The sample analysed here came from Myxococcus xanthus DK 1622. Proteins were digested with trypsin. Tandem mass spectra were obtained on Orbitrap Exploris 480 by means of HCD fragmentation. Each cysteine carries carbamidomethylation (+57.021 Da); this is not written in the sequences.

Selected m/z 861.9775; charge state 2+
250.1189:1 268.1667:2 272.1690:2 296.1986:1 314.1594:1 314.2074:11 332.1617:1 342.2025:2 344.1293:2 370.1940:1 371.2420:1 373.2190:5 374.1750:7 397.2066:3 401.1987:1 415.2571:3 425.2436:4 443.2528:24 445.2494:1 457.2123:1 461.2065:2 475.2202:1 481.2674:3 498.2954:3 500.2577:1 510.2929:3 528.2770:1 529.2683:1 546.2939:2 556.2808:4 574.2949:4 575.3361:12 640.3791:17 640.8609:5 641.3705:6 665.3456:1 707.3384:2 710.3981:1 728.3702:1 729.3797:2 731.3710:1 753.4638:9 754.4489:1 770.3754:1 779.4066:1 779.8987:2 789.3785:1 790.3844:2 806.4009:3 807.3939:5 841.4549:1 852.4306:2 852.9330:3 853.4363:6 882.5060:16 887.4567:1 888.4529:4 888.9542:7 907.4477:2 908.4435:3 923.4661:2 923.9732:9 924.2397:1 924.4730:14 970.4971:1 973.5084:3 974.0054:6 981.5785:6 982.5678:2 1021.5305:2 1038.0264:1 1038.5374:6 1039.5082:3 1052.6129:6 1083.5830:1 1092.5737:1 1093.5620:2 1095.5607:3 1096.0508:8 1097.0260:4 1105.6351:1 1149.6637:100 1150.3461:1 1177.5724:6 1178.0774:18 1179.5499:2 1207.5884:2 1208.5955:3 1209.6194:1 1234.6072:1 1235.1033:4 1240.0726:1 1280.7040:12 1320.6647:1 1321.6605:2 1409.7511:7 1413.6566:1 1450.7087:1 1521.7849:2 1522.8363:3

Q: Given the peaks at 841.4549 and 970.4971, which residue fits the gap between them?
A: For a gap of 129.0422, the match is glutamate (E), with residue mass 129.0426.

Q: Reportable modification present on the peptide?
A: None.

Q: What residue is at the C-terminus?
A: R, that is, arginine.

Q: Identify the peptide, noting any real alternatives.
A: TVLEMPAVELPAVTPR [99%]

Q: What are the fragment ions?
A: int PAV = 268.1667, y2 = 272.1690, b3-H2O = 296.1986, b3 = 314.2074, int VLE = 342.2025, y3 = 373.2190, int LEM = 374.1750, int PAVE = 397.2066, a4 = 415.2571, b4-H2O = 425.2436, b4 = 443.2528, int PAVEL = 510.2929, a5 = 546.2939, b5-H2O = 556.2808, b5 = 574.2949, y11++ = 575.3361, y6 = 640.3791, y12++ = 640.8609, y7 = 753.4638, b8 = 841.4549, y8 = 882.5060, b9 = 970.4971, y9 = 981.5785, y10 = 1052.6129, b10 = 1083.5830, y11 = 1149.6637, y12 = 1280.7040, y13 = 1409.7511, y14 = 1522.8363

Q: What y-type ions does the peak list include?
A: y2, y3, y6, y7, y8, y9, y10, y11, y12, y13 and y14.

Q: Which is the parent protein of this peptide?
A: Tetratricopeptide repeat protein (MXAN_1423, Q1DCE3), residues 314 to 329.